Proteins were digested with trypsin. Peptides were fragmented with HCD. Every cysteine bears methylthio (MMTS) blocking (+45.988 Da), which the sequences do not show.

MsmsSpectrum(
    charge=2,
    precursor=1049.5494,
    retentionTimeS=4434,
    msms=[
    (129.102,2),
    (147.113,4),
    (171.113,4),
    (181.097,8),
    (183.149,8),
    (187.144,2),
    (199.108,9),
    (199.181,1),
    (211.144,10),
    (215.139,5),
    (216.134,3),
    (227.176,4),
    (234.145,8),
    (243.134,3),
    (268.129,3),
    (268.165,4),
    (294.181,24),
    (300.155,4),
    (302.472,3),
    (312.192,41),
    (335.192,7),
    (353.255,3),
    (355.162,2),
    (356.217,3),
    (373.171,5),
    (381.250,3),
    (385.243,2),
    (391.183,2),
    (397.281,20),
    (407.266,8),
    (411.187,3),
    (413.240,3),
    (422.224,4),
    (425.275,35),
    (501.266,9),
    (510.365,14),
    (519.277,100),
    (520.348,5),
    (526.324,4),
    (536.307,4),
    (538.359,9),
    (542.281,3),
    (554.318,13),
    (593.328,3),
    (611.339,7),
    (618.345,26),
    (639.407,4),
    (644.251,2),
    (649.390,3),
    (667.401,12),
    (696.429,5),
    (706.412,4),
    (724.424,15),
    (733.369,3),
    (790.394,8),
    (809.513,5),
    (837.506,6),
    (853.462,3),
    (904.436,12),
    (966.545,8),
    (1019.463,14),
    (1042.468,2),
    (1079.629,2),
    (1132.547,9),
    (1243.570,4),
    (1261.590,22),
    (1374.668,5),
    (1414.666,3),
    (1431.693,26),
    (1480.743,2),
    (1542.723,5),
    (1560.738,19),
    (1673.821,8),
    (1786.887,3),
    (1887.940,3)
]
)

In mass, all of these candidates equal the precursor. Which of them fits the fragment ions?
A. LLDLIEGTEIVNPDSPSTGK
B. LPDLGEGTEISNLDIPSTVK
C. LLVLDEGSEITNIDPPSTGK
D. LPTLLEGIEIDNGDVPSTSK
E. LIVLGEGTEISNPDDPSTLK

Option D: LPTLLEGIEIDNGDVPSTSK.

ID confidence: almost certain
Ions assigned:
ion	m/z
y1-H2O	129.102
y1	147.113
internal GI	171.113
internal PT-H2O	181.097
a2	183.149
internal TL-CO	187.144
internal PT	199.108
internal LL-CO	199.181
b2	211.144
internal TL	215.139
y2-H2O	216.134
internal LL	227.176
y2	234.145
internal LE	243.134
b3-H2O	294.181
internal LEG	300.155
b3	312.192
y3	335.192
internal LLE	356.217
internal PSTS	373.171
a4	397.281
b4-H2O	407.266
internal LLEG	413.240
y4	422.224
b4	425.275
y5-H2O	501.266
a5	510.365
y5	519.277
b5-H2O	520.348
b5	538.359
internal PTLLE	554.318
internal PTLLEG	611.339
y6	618.345
a6	639.407
b6-H2O	649.390
b6	667.401
a7	696.429
b7-H2O	706.412
b7	724.424
y7	733.369
y8	790.394
a8	809.513
b8	837.506
y9	904.436
b9	966.545
y10	1019.463
b10	1079.629
y11	1132.547
y12-H2O	1243.570
y12	1261.590
y13	1374.668
y14-NH3	1414.666
y14	1431.693
b14	1480.743
y15-H2O	1542.723
y15	1560.738
y16	1673.821
y18	1887.940